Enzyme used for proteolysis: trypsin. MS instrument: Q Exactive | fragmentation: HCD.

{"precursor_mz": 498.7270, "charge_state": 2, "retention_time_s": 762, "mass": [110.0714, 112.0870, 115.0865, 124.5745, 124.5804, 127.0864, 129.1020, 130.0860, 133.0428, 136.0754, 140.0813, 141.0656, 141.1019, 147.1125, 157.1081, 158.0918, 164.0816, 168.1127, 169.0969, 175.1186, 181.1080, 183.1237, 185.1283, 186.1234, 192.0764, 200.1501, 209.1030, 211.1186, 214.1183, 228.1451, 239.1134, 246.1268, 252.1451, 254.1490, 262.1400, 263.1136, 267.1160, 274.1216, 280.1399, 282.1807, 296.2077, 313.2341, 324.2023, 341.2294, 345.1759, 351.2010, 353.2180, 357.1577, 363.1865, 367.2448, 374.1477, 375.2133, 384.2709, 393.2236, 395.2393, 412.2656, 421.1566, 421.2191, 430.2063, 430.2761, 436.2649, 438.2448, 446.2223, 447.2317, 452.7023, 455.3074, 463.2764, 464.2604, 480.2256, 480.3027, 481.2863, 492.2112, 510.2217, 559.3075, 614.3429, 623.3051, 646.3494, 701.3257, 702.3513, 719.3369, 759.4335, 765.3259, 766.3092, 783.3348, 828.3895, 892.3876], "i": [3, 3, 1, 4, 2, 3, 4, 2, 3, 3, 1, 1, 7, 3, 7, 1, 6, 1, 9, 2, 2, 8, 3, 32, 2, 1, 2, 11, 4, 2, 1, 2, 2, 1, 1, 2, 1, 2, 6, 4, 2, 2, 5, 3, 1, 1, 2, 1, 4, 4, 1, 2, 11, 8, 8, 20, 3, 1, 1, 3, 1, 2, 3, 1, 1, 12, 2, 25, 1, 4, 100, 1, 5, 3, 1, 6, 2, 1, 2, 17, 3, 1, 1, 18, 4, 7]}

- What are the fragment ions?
  186.1234 -> a2, 783.3348 -> y6, 719.3369 -> y6-CH4SO, 623.3051 -> y5, 510.2217 -> y4, 129.1020 -> y1-H2O, 214.1183 -> b2, 363.1865 -> y3, 559.3075 -> y5-CH4SO, 446.2223 -> y4-CH4SO, 133.0428 -> C(cam) immonium, 147.1125 -> y1, 130.0860 -> y1-NH3, 765.3259 -> y6-H2O, 374.1477 -> b3, 766.3092 -> y6-NH3, 262.1400 -> y2, 492.2112 -> y4-H2O, 345.1759 -> y3-H2O

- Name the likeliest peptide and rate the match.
  NVC[+57.0215]LM[+15.9949]TDK [0.99]